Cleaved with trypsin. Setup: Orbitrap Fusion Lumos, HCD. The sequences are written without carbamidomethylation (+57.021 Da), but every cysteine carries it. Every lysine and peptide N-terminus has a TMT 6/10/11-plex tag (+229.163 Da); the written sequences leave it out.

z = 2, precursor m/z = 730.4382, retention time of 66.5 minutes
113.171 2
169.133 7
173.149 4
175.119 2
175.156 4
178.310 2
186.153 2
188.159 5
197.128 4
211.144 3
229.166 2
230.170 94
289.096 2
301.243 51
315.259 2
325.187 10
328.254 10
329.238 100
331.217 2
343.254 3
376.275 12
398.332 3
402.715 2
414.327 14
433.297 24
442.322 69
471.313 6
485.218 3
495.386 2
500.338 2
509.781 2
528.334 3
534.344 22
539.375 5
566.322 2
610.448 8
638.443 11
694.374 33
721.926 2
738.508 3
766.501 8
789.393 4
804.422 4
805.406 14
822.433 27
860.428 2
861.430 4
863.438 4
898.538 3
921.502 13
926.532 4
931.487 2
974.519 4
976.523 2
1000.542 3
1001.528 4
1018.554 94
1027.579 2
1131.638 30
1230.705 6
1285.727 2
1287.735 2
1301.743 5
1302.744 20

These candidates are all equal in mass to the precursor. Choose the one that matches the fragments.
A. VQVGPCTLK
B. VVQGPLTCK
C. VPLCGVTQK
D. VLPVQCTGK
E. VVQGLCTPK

D (VLPVQCTGK). The b and y ions that match come to 4 for A, 4 for B, 6 for C, 17 for D and 4 for E.

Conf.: 99%
Fragment matches: 169.133 -> int PV-CO, 197.128 -> int PV, 211.144 -> int LP, 230.170 -> cleaved tag, 289.096 -> int QC, 301.243 -> a1, 325.187 -> int PVQ, 329.238 -> b1, 376.275 -> y1, 402.715 -> y5-H2O 2+, 414.327 -> a2, 433.297 -> y2, 442.322 -> b2, 485.218 -> int PVQC, 509.781 -> y7 2+, 534.344 -> y3, 539.375 -> b3, 566.322 -> y8 2+, 610.448 -> a4, 638.443 -> b4, 694.374 -> y4, 721.926 -> precursor-NH3 2+, 738.508 -> a5, 766.501 -> b5, 804.422 -> y5-H2O, 805.406 -> y5-NH3, 822.433 -> y5, 898.538 -> a6, 921.502 -> y6, 926.532 -> b6, 1000.542 -> y7-H2O, 1001.528 -> y7-NH3, 1018.554 -> y7, 1027.579 -> b7, 1131.638 -> y8